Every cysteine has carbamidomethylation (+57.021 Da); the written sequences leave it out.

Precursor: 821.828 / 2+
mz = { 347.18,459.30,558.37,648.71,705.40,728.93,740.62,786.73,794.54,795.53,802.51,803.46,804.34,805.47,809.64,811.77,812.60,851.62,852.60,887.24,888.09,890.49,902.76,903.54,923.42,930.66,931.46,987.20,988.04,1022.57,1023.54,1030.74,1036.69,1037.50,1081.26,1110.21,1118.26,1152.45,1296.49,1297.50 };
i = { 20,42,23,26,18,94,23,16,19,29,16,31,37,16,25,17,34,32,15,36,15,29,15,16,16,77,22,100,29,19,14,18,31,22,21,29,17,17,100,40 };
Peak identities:
y6 794.54
y7 923.42
y10 1296.49
y11++ 728.93
b3 347.18
precursor-H2O++ 812.60
y10 iso1 1297.50
Proposed sequence: DACPEFEEMLMDR, strong, 90%
Monoisotopic mass: 1641.6473 Da
Matched intensity: 27%
Bonds covered: 4 of 12
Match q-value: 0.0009
Observed mass: 1641.641 Da

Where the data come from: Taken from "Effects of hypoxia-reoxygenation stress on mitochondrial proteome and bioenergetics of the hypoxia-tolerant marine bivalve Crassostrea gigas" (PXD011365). Taxon: Magallana gigas. Sample details: material: gill mitochondria; extract: phosphoprotein-enriched mitochondrial proteins. Peptides were produced with trypsin as the protease. Low-resolution MS/MS; allow 0.5 m/z on fragment masses.